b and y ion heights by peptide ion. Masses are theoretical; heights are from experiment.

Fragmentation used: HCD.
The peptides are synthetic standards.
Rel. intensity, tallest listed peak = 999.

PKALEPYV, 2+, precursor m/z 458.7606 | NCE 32
118.086 549 y1+
226.155 250 b2+
281.150 310 y2+
297.192 140 b3+
318.689 999 b6++
378.202 300 y3+
400.221 90 b7++
410.276 110 b4+
539.319 539 b5+
636.372 290 b6+
799.435 310 b7+
819.461 40 y7+

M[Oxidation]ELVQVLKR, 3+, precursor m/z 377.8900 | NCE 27
175.119 280 y1+
208.653 100 y3++
258.187 100 y4++
277.085 100 b2+
303.214 450 y2+
322.216 340 y5++
371.750 999 y6++
390.169 140 b3+
416.298 839 y3+
428.292 410 y7++
489.238 60 b4+
492.814 140 y8++
515.366 679 y4+
617.296 20 b5+
643.425 519 y5+
742.493 110 y6+

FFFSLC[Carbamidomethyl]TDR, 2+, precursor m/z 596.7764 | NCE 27
175.119 40 y1+
290.146 10 y2+
295.144 509 b2+
332.658 20 y5++
391.194 50 y3+
442.213 60 b3+
449.708 120 y7++
523.242 30 y8++
529.245 20 b4+
551.224 230 y4+
664.308 190 y5+
751.340 529 y6+
898.409 999 y7+
1045.477 80 y8+

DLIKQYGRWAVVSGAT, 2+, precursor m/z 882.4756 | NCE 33
120.066 150 y1+
191.103 120 y2+
229.118 999 b2+
248.124 20 y3+
335.156 120 y4+
342.202 260 b3+
434.225 90 y5+
470.297 30 b4+
487.775 50 b8++
502.270 60 y10++
533.293 30 y6+
580.814 70 b9++
598.356 230 b5+
616.333 440 b10++
665.867 539 b11++
711.878 130 y13++
715.401 240 b12++
758.917 90 b13++
761.419 90 b6+
768.420 20 y14++
787.428 110 b14++
818.441 20 b7+
822.946 100 b15++
946.510 40 y9+
974.542 120 b8+
1003.532 340 y10+
1160.621 40 b9+
1166.595 450 y11+
1231.658 160 b10+
1294.654 490 y12+
1330.727 190 b11+
1422.749 200 y13+
1429.795 90 b12+
1535.833 20 y14+

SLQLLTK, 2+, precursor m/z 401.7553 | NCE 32
147.113 519 y1+
201.123 529 b2+
248.160 999 y2+
329.182 160 b3+
358.239 20 y6++
361.245 579 y3+
442.266 30 b4+
474.329 519 y4+
602.387 869 y5+
715.471 80 y6+

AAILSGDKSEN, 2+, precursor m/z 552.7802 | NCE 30
133.061 132 y1+
143.081 118 b2+
256.166 632 b3+
369.250 73 b4+
425.201 44 y8++
477.230 44 y4+
649.279 397 y6+
736.311 999 y7+
849.395 573 y8+
962.479 88 y9+
972.500 88 b10+

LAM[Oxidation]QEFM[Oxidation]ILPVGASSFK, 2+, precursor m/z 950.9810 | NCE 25
147.113 20 y1+
185.128 20 b2+
294.181 30 y2+
332.164 80 b3+
381.213 30 y3+
460.222 60 b4+
468.245 100 y4+
539.282 30 y5+
589.265 150 b5+
596.304 190 y6+
736.333 70 b6+
785.403 40 y14++
792.425 999 y8+
858.920 180 y15++
883.369 100 b7+
894.439 40 y16++
905.509 340 y9+
996.453 200 b8+
1018.593 180 y10+
1109.537 270 b9+
1165.629 200 y11+
1305.658 30 b11+
1312.697 300 y12+
1433.717 20 b13+
1441.740 120 y13+
1569.798 90 y14+

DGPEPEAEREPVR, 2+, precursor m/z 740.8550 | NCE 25
175.119 20 y1+
371.240 30 y3+
541.783 100 y9++
656.384 10 y5+
683.341 999 y12++
1110.470 20 b10+
1306.591 10 b12+

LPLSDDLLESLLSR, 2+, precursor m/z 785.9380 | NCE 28
175.119 40 y1+
211.144 490 b2+
262.151 120 y2+
324.228 180 b3+
375.235 90 y3+
411.260 80 b4+
488.319 50 y4+
526.287 80 b5+
575.351 170 y5+
641.314 100 b6+
680.870 30 y12++
704.394 190 y6+
729.396 999 y13++
754.398 70 b7+
817.478 150 y7+
867.482 30 b8+
930.562 70 y8+
996.525 20 b9+
1045.589 60 y9+
1160.616 70 y10+
1247.648 210 y11+
1360.732 120 y12+
1457.785 10 y13+

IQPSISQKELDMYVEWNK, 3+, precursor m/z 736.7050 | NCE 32
147.113 413 y1+
242.150 999 b2+
261.156 465 y2+
447.235 431 y3+
576.278 431 y4+
675.346 310 y5+
835.398 172 y13++
838.409 207 y6+
881.440 52 b15++
891.940 52 y14++
935.456 155 y15++
969.450 241 y7+
974.480 34 b16++
983.983 879 y16++
1031.501 52 b17++
1084.477 258 y8+
1326.604 224 y10+
1454.698 155 y11+
1669.789 86 y13+

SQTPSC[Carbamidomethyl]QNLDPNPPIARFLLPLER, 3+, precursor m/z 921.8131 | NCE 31
175.119 80 y1+
216.098 190 b2+
317.146 70 b3+
514.298 20 y4+
662.909 10 y11++
711.435 150 y12++
768.456 10 y13++
816.983 999 y14++
874.496 90 y15++
887.535 10 y7+
931.038 70 y16++
988.060 90 y17++
1052.089 60 y18++
1132.104 30 y19++
1175.620 50 y20++
1224.147 130 y21++
1274.671 30 y22++
1632.958 10 y14+

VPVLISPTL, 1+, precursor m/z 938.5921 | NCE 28
197.128 230 b2+
233.150 50 y2+
296.197 330 b3+
330.202 450 y3+
409.281 999 b4+
417.234 470 y4+
522.365 789 b5+
530.318 50 y5+
609.397 759 b6+
643.403 80 y6+
706.450 30 b7+
807.497 60 b8+
839.524 50 y8+

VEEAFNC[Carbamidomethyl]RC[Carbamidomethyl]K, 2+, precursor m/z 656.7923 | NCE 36
147.113 60 y1+
229.118 999 b2+
307.143 80 y2+
358.161 350 b3+
369.163 60 y5++
429.198 100 b4+
442.697 190 y6++
463.245 110 y3+
478.215 330 y7++
542.737 250 y8++
607.258 330 y9++
623.275 280 y4+
737.318 709 y5+
850.340 10 b7+
884.387 879 y6+
955.424 809 y7+
1006.441 20 b8+
1084.466 819 y8+
1213.509 200 y9+

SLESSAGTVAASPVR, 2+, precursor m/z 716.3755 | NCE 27
175.119 40 y1+
201.123 400 b2+
330.166 240 b3+
371.240 220 y3+
417.198 90 b4+
458.272 330 y4+
504.230 40 b5+
529.309 250 y5+
551.796 10 y12++
575.267 80 b6+
600.346 639 y6+
616.318 70 y13++
632.289 50 b7+
699.415 340 y7+
733.336 50 b8+
800.462 230 y8+
832.405 30 b9+
857.484 999 y9+
903.442 30 b10+
928.521 490 y10+
974.479 20 b11+
1015.553 320 y11+
1061.511 20 b12+
1102.585 470 y12+
1231.628 210 y13+